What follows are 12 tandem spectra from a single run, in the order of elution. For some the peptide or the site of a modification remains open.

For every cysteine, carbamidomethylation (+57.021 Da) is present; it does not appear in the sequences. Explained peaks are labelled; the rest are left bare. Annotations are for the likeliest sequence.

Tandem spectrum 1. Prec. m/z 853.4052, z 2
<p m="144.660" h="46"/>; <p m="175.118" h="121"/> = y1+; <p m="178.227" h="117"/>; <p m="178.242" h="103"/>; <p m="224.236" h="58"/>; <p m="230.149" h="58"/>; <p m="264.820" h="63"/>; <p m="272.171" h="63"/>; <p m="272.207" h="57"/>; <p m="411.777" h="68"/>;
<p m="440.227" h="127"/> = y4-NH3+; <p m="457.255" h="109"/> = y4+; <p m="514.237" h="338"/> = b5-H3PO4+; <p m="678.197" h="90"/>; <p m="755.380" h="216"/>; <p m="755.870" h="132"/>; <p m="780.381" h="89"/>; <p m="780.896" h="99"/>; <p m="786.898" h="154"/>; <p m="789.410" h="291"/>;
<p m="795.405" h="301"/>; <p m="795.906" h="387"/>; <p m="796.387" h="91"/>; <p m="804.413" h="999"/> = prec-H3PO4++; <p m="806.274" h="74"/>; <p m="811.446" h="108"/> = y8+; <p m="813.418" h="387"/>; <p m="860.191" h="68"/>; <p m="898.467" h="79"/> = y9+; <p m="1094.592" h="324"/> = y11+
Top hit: RNSSS[Phospho]PVSPASVPGQR
P(correct): 75%
Competing matches: RNSS[Phospho]SPVSPASVPGQR (5%); RNS[Phospho]SSPVSPASVPGQR (5%)

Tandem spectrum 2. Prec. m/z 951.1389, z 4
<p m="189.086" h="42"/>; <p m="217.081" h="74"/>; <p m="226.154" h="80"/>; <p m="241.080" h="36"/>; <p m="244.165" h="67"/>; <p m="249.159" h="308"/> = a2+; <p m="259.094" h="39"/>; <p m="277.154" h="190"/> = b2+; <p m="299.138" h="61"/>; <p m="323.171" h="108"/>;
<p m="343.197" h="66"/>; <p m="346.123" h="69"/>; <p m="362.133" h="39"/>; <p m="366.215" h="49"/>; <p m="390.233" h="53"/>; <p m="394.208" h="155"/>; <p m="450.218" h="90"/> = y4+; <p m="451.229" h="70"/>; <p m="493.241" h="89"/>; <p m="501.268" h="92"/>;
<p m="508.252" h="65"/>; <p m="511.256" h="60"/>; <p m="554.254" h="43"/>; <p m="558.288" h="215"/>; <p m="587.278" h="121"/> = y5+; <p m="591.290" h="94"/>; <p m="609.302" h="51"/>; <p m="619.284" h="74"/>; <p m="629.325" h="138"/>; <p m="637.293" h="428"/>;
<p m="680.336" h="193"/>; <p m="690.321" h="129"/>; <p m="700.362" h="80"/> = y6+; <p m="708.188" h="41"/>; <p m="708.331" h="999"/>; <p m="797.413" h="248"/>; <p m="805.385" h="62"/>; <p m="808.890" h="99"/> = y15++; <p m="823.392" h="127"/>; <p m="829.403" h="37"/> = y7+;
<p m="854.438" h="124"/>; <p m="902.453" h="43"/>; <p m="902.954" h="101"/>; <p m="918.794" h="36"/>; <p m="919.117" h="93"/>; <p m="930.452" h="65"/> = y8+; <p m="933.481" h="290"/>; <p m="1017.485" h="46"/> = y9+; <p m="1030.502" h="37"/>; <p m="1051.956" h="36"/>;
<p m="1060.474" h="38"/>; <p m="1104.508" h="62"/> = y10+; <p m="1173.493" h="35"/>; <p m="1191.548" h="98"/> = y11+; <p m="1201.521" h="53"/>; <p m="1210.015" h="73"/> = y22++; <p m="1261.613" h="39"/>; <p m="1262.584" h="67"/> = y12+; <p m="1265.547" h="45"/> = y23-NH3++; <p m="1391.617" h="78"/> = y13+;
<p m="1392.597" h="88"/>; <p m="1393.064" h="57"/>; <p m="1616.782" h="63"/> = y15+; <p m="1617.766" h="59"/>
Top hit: IYYS[Phospho]EETSSDQGNEDEEEPKEASSSTELHSSEK
P(correct): 20%
Competing matches: IYYSEETS[Phospho]SDQGNEDEEEPKEASSSTELHSSEK (20%); IYYSEETSS[Phospho]DQGNEDEEEPKEASSSTELHSSEK (20%); IYY[Phospho]SEETSSDQGNEDEEEPKEASSSTELHSSEK (15%)

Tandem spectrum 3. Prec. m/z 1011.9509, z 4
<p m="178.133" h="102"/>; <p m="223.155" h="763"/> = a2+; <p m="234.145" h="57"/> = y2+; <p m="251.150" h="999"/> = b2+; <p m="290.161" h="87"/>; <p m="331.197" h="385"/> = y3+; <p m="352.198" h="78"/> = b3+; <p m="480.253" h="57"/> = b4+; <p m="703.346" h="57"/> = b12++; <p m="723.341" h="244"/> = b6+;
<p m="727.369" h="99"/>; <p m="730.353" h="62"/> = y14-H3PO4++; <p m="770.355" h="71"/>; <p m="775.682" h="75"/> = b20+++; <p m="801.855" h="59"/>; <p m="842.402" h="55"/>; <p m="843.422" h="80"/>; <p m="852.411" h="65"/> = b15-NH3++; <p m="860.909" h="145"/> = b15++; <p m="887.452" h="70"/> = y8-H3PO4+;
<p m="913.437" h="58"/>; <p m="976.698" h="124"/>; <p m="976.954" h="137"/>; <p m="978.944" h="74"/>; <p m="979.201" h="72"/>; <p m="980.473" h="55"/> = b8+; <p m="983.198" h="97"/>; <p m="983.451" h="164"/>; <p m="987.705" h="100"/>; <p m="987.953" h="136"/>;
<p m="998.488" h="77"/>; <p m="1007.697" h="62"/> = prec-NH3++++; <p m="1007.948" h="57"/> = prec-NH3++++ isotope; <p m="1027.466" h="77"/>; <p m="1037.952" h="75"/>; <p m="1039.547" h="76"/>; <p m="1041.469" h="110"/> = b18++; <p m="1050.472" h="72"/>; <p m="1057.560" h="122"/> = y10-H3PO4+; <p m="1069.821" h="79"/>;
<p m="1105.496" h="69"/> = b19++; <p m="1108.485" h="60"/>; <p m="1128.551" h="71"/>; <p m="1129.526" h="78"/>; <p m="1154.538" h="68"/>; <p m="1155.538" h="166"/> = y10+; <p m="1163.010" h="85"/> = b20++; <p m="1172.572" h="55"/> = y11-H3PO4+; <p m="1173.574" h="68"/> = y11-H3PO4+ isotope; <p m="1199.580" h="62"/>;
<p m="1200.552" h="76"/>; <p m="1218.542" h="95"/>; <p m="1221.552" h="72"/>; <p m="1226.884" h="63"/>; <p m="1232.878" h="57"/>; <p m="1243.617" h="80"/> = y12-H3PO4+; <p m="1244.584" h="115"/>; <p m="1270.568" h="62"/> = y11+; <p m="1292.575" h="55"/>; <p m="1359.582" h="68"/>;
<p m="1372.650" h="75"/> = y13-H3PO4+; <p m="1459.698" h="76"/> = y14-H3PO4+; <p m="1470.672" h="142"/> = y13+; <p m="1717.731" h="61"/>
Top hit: HLTQQDTRPAEQSLDMDDKDYSEADGLSERTT[Phospho]PSK
P(correct): 45%
Competing matches: HLTQQDTRPAEQSLDMDDKDYSEADGLS[Phospho]ERTTPSK (35%); HLTQQDTRPAEQSLDMDDKDYSEADGLSERT[Phospho]TPSK (20%)

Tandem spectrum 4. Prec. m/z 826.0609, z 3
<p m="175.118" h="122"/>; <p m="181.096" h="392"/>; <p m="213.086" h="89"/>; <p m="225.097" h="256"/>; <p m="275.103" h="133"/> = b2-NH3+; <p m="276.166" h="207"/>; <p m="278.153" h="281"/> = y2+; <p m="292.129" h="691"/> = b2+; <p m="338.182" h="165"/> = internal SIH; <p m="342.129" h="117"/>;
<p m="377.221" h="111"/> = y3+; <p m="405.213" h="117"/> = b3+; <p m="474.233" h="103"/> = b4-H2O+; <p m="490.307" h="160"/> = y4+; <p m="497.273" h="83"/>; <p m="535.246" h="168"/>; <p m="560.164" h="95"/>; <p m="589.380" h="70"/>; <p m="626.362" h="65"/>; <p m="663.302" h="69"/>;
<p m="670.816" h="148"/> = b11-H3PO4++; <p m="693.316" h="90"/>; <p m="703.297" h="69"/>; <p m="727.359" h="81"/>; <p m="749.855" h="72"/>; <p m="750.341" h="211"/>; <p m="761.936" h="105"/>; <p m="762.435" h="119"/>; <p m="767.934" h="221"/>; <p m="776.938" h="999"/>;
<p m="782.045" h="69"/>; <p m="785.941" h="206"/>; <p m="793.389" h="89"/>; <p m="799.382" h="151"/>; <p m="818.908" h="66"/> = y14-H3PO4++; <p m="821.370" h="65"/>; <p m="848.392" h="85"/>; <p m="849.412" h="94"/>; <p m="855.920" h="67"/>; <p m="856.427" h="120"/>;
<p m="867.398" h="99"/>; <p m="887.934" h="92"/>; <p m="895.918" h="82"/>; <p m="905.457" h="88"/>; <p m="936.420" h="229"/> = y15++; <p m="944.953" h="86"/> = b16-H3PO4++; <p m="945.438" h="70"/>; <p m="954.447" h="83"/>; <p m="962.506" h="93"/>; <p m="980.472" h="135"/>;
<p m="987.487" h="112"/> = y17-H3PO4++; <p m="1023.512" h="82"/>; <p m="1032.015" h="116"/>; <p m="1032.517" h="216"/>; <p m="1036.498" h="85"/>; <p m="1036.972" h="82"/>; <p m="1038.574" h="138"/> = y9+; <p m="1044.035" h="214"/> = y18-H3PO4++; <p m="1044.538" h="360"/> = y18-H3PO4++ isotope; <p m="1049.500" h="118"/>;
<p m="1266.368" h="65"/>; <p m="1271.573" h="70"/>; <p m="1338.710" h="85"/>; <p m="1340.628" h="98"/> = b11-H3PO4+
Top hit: YQLSIHEREDS[Phospho]PQSHVLVMK
P(correct): 90%
PTMs: phosphorylation on S11
Theoretical neutral mass: 2475.1618 Da
Intensity explained: 34%
Bond coverage: 7 of 19
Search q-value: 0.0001

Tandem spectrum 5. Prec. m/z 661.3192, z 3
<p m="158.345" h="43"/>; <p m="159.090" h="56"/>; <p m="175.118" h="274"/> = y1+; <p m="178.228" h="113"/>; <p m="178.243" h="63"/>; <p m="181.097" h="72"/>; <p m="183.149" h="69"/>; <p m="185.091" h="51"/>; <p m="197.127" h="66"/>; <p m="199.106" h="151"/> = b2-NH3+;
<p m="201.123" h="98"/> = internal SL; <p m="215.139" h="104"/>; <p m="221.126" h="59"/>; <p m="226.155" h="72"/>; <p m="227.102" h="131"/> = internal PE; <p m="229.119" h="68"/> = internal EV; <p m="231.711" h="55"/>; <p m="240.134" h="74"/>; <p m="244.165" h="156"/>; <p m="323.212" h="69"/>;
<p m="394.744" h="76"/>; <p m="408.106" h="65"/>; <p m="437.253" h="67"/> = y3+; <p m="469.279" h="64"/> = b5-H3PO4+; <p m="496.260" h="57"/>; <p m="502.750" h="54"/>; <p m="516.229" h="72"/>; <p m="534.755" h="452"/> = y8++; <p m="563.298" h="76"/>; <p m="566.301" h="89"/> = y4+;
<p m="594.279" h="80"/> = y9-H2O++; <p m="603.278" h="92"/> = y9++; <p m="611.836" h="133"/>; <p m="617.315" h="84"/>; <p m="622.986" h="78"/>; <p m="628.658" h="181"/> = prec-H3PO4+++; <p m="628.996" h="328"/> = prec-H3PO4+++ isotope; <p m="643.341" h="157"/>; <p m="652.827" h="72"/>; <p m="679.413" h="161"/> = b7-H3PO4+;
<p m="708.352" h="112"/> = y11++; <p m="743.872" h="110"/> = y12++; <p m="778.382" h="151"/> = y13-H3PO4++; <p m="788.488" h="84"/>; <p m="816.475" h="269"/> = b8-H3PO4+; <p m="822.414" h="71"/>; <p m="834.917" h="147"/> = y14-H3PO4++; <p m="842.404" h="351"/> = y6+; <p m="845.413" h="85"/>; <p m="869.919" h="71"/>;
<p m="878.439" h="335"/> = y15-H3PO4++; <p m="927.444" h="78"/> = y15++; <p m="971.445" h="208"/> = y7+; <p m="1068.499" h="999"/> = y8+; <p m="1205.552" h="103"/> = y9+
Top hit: KSLS[Phospho]APLHPEFEEVYR
P(correct): 98%
PTMs: phosphorylation on S4
Theoretical neutral mass: 1980.9346 Da
Intensity explained: 68%
Bond coverage: 10 of 15

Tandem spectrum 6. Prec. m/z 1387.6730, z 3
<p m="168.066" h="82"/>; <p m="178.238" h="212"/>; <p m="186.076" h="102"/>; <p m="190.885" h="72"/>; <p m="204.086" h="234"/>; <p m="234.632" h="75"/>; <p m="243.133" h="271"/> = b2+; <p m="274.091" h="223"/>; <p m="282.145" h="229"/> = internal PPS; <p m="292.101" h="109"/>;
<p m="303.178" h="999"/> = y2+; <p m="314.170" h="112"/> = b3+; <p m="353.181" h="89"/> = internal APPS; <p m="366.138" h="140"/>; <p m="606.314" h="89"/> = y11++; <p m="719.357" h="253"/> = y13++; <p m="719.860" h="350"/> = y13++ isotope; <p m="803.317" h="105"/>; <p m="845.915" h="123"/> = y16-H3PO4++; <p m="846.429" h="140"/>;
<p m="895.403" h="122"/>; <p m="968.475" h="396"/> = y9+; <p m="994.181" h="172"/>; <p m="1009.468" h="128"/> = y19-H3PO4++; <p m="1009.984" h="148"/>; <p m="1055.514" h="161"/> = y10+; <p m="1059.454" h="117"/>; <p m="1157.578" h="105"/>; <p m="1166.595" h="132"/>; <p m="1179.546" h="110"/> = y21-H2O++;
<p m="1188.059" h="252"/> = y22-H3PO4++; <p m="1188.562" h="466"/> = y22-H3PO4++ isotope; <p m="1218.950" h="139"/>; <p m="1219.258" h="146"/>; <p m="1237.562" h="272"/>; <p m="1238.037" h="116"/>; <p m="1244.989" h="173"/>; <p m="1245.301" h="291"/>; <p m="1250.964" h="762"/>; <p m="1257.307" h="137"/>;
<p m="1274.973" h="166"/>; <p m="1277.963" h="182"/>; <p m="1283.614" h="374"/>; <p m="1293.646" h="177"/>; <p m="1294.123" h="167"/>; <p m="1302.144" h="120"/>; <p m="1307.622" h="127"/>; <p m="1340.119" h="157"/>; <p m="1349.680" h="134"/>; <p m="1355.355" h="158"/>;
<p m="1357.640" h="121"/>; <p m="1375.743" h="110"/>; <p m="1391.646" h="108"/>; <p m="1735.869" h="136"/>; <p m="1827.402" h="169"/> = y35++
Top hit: LEAPPSPSLGSGLGSKPLPPYPTEPSS[Phospho]PERSPPSPATDQR
P(correct): 65%
Competing matches: LEAPPSPSLGSGLGSKPLPPYPTEPS[Phospho]SPERSPPSPATDQR (15%)

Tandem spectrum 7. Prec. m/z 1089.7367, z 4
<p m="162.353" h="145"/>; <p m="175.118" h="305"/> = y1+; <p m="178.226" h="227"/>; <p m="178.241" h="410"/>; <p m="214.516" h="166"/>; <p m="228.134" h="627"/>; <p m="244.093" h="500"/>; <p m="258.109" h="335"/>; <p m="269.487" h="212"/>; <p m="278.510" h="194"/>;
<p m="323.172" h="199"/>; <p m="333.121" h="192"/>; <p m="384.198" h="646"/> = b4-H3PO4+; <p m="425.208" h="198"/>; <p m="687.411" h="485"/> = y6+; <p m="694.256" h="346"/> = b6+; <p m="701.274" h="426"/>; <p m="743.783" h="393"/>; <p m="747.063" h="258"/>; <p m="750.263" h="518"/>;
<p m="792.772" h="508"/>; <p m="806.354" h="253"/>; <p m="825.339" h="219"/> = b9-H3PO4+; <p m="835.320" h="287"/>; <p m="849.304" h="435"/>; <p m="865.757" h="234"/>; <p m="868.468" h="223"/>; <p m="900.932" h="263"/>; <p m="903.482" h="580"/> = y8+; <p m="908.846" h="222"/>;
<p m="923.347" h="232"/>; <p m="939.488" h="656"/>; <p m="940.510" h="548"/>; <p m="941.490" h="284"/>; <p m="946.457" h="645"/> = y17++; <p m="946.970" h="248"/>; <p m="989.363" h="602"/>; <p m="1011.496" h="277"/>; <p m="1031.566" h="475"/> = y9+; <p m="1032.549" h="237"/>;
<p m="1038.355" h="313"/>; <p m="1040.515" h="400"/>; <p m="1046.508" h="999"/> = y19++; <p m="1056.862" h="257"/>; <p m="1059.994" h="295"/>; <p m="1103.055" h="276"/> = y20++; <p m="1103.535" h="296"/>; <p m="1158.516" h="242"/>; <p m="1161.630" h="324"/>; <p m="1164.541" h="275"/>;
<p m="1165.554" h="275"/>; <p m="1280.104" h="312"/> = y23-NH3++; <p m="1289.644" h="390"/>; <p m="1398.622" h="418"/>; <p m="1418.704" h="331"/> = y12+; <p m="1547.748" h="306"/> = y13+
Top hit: SRS[Phospho]APDGGDEETQEQLQDQIAESGSIEEEEKTDNATLLR
P(correct): 65%
Competing matches: S[Phospho]RSAPDGGDEETQEQLQDQIAESGSIEEEEKTDNATLLR (25%)

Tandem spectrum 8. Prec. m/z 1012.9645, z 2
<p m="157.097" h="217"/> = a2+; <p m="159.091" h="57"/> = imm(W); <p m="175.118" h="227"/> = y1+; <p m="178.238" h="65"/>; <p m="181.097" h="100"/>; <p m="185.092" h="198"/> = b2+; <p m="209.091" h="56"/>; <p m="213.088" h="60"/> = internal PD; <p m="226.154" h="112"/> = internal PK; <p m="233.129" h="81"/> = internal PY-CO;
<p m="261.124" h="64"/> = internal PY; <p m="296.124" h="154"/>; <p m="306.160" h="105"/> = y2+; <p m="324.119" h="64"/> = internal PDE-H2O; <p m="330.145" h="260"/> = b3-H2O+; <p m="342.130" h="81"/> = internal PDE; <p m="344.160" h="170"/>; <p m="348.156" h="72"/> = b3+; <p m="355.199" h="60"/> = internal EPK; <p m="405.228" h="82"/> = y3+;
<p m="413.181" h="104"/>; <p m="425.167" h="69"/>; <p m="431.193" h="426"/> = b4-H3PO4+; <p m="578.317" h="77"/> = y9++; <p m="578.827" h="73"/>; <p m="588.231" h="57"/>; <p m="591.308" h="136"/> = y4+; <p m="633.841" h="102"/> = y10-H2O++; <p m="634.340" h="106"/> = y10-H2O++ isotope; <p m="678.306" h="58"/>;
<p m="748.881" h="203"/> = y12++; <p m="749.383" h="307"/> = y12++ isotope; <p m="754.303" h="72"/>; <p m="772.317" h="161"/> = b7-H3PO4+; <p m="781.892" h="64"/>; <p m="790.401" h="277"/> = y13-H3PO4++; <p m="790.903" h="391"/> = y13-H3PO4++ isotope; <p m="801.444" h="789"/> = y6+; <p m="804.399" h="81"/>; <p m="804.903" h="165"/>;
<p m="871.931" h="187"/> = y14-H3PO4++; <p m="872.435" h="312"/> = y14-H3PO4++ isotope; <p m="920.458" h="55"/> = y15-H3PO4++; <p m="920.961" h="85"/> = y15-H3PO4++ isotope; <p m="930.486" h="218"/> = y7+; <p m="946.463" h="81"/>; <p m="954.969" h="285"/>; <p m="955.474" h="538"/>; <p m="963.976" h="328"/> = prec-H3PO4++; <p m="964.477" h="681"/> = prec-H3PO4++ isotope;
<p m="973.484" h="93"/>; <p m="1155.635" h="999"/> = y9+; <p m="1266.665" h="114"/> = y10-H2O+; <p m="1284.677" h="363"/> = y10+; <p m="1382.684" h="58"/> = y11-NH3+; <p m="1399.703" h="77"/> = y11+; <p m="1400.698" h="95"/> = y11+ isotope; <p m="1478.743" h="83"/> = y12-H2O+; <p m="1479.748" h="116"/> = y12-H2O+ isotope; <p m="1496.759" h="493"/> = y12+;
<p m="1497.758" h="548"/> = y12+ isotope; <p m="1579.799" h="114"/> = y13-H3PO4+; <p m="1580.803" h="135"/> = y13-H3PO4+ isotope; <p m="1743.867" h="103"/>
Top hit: SPYT[Phospho]PDEPKEPIWVMR
P(correct): 99%
PTMs: phosphorylation on T4
Theoretical neutral mass: 2023.9115 Da
Intensity explained: 80%
Bond coverage: 12 of 15
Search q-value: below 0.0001

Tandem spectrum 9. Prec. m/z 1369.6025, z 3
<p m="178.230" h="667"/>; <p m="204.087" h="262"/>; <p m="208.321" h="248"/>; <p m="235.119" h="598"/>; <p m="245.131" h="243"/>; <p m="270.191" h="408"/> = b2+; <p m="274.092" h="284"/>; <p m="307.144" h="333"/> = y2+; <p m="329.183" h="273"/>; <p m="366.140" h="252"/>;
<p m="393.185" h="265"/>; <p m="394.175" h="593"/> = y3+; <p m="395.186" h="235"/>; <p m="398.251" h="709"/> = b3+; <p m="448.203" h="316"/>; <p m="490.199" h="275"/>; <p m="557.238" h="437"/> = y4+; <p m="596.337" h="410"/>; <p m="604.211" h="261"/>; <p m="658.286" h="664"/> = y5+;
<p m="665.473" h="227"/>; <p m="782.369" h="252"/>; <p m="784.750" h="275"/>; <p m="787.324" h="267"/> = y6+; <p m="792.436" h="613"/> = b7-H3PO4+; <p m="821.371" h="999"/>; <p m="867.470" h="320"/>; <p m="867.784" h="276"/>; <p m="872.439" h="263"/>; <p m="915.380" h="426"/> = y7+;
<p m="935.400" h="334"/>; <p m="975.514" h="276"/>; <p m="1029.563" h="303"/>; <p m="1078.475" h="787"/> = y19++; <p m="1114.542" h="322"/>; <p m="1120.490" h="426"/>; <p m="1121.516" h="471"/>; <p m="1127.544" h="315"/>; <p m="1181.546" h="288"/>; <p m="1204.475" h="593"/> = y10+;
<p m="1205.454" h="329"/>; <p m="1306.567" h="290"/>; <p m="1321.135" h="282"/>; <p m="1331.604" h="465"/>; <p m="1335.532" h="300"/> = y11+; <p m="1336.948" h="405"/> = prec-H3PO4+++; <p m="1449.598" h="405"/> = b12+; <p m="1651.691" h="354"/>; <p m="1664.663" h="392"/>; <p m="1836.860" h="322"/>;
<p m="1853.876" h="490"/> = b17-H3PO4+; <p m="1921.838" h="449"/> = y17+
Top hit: IRQPS[Phospho]IDLTDDDQTSSVPHSAISDIMSSDQETYSCK
P(correct): 85%
PTMs: phosphorylation on S5
Theoretical neutral mass: 4105.7770 Da
Intensity explained: 39%
Bond coverage: 13 of 35
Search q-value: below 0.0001

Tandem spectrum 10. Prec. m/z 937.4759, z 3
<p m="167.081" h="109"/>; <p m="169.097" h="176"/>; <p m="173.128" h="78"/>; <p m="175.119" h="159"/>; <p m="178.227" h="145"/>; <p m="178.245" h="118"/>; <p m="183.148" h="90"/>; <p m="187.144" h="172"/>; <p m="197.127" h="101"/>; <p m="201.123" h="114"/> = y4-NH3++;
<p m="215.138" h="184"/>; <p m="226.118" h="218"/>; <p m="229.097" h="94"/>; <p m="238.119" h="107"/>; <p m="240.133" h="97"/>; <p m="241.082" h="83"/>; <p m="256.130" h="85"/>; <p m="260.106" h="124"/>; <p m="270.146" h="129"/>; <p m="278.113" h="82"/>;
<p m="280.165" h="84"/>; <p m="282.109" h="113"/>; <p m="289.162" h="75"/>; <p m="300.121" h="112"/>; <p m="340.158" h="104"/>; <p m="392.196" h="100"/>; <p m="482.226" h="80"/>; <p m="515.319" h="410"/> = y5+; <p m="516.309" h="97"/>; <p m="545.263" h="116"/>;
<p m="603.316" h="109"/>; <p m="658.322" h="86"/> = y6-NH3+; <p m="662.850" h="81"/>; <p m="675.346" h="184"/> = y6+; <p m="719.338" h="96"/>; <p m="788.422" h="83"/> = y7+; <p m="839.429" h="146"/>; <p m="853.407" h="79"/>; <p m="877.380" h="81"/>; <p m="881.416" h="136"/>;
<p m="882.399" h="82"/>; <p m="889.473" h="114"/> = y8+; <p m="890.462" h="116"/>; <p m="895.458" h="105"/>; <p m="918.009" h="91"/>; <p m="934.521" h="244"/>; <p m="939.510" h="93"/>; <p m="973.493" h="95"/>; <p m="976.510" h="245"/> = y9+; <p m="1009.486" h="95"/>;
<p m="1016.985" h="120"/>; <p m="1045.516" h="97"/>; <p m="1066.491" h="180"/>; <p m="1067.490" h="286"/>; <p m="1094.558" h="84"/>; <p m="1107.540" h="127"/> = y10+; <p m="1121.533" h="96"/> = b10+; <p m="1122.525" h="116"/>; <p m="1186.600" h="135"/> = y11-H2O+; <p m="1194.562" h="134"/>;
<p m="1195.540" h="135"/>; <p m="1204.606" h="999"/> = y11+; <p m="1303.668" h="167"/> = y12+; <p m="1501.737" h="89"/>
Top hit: IKS[Phospho]PAISTENISSVVPMSTLCPLGTK
P(correct): 60%
Competing matches: IKSPAIS[Phospho]TENISSVVPMSTLCPLGTK (15%); IKSPAIST[Phospho]ENISSVVPMSTLCPLGTK (5%)

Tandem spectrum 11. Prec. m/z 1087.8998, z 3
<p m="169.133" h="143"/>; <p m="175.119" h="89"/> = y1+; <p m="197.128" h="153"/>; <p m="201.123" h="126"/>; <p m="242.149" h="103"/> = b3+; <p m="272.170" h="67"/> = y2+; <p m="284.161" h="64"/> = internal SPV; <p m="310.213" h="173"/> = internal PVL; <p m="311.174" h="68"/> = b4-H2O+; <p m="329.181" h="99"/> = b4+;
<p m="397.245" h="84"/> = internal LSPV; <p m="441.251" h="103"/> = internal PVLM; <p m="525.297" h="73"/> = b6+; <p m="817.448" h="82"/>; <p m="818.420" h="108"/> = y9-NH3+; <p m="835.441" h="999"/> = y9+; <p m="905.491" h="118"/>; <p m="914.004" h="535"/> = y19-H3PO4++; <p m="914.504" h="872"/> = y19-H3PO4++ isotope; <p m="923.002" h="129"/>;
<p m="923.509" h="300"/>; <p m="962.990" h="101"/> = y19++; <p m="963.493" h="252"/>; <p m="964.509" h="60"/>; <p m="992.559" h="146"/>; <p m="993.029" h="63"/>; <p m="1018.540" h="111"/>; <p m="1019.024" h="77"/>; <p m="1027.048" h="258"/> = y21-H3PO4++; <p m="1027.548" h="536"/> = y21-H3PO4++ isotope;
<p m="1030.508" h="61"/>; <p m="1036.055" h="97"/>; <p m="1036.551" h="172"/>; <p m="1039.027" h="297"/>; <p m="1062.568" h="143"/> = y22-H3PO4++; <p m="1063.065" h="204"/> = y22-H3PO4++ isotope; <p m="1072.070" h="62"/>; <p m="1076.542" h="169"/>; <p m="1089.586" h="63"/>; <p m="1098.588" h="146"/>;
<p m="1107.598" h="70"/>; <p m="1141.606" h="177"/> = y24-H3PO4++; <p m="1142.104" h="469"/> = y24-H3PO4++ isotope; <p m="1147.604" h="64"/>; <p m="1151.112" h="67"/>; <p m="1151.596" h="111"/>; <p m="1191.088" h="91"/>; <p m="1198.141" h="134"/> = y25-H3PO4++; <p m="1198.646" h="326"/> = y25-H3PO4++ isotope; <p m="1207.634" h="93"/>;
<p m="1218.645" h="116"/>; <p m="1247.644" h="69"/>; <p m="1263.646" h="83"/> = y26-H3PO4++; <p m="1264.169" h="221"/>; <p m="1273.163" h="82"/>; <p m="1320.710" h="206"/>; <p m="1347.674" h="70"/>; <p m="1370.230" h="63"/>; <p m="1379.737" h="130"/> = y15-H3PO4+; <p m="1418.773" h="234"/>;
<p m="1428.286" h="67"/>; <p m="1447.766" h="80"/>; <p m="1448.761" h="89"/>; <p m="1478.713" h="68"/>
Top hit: GALSPVLMLSAAPEPPPRPPPALS[Phospho]PPGPGSAPR
P(correct): 90%
PTMs: phosphorylation on S24
Theoretical neutral mass: 3260.6781 Da
Intensity explained: 56%
Bond coverage: 7 of 32

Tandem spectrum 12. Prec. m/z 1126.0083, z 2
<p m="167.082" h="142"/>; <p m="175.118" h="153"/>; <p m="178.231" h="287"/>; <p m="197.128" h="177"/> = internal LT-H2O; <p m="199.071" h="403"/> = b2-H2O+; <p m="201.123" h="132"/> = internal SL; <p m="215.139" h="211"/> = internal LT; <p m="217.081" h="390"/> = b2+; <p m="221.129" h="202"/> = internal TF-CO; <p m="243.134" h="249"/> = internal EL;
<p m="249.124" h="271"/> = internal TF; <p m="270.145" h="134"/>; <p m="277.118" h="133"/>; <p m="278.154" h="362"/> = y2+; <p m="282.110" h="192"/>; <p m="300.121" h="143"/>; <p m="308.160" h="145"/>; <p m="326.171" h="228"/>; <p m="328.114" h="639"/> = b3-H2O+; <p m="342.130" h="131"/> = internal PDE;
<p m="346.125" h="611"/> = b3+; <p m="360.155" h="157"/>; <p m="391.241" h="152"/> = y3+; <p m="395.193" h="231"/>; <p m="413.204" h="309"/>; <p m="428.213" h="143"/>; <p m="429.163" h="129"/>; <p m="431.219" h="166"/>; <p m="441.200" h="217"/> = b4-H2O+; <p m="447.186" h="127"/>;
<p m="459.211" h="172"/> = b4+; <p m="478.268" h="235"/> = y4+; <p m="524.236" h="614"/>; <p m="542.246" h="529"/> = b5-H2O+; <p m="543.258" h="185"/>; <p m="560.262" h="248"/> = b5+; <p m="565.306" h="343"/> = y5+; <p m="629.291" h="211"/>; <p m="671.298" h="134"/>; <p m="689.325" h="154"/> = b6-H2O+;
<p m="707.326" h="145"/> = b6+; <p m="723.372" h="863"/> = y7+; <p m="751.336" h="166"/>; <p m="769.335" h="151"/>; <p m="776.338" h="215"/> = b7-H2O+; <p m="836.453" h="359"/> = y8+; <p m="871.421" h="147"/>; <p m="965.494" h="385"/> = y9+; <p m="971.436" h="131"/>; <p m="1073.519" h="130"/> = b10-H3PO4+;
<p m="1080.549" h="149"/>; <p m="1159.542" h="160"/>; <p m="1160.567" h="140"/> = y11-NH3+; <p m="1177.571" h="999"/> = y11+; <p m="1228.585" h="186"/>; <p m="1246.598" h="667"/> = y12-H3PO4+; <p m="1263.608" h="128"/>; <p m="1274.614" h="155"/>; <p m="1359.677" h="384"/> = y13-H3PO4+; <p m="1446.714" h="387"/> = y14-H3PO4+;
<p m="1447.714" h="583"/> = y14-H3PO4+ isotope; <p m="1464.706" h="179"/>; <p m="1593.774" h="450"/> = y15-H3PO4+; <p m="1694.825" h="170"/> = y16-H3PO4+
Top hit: ESELTFSLS[Phospho]PDELGTSSIMK
P(correct): 99%
PTMs: phosphorylation on S9
Theoretical neutral mass: 2250.0015 Da
Intensity explained: 68%
Bond coverage: 13 of 19

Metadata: Species sampled: Mus musculus. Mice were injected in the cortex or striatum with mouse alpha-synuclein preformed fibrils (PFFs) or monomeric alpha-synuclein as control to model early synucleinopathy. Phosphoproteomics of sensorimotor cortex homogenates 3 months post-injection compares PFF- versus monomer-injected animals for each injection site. Conditions of this sample: strain: C57; material: sensorimotor cortex homogenate; treatment: alpha-synuclein preformed fibrils; time: 3 months post-injection; extract: phosphopeptide enrichment (PolyMAC). Proteins were digested with trypsin. Recorded with HCD fragmentation (instrument: Orbitrap Fusion Lumos).